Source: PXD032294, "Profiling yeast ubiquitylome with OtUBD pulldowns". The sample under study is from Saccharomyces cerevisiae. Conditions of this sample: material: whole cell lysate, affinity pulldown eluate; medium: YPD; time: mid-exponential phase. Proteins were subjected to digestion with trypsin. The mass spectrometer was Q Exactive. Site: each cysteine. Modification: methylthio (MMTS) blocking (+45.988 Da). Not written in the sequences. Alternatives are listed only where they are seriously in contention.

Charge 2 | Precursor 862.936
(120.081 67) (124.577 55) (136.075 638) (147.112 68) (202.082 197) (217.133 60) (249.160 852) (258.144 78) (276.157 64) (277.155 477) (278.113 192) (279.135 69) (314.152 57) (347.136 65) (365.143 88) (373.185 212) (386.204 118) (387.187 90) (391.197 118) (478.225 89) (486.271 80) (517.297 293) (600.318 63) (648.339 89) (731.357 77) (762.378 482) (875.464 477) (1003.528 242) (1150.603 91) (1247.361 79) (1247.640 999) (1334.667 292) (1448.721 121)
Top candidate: IYNSPFQLNMLQEK, 0.99
Chemical formula: C78H121N19O23S
Bonds covered: 11 of 13
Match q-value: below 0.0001
Precursor neutral mass: 1723.857 Da
Peak identities:
y10: 1247.64
a2: 249.16
immonium Y: 136.08
y6: 762.38
y7: 875.46
b2: 277.16
y4: 517.30
y11: 1334.67
y8: 1003.53
b3-H2O: 373.19
int NS: 202.08
int YN: 278.11
y12: 1448.72
y3-H2O: 386.20
b3: 391.20
y9: 1150.60
y3-NH3: 387.19
b4: 478.23
y5: 648.34
int YNS: 365.14
int PFQL: 486.27
y2-H2O: 258.14
int PFQLNM: 731.36
y1: 147.11
immonium F: 120.08
int YNS-H2O: 347.14
y2: 276.16